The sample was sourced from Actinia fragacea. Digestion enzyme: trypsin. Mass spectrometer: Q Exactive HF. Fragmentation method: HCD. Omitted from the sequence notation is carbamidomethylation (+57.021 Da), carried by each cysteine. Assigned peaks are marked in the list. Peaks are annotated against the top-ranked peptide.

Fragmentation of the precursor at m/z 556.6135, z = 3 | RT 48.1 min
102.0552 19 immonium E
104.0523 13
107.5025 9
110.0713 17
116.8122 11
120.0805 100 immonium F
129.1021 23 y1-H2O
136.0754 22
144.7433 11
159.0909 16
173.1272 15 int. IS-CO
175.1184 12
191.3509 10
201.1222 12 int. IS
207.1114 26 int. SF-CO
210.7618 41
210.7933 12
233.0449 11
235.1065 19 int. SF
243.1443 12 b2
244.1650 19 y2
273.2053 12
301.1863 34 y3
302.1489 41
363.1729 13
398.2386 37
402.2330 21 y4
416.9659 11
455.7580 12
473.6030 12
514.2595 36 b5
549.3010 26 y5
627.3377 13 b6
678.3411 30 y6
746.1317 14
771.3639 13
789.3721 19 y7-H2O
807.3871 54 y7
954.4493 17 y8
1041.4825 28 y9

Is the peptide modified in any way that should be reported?
Nope.

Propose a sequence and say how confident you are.
* NKDGVISFEEFTGPK (confidence 99%)